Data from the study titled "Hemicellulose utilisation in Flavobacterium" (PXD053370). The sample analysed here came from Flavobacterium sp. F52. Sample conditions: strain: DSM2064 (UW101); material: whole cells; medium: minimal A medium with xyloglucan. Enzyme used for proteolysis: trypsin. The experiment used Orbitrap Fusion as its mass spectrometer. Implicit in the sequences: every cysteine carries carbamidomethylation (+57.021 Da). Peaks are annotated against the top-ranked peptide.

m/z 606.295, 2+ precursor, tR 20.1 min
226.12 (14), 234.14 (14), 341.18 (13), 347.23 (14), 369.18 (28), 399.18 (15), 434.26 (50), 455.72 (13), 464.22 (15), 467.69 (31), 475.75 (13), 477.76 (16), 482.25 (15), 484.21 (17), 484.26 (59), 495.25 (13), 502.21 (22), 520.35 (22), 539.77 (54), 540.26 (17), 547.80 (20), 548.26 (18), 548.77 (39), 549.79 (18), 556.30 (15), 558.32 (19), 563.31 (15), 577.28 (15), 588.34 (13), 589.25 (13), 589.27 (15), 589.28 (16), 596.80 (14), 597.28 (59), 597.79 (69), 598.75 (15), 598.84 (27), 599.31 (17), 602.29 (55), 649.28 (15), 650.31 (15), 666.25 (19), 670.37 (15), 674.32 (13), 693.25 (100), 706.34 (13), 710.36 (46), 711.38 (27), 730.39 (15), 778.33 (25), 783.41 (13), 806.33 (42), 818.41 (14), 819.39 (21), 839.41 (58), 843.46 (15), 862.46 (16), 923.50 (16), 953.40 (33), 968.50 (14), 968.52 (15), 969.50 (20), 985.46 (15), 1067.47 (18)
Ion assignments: y3 +SLK 347.23; y4 +S 434.26; y5 +E 563.31; y6 +F 710.36; y7 +E 839.41; y8^2 +K 484.26; y9^2 +E 548.77; b4 502.21; b5 +F 649.28; b6 +E 778.33; y8-NH3^2 475.75; y9-H2O^2 539.77; y9-NH3^2 540.26; b4-H2O 484.21; b8-H2O^2 467.69; parent-H2O^2 597.28
ID: N[Deamidated]EKEFESSLK 99%
Modified residues: deamidation on N1; Intensity explained: 35%; Backbone bonds with an ion: 7 of 9; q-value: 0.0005; Observed mass: 1210.575 Da; Stretches of unproven order: S8-K10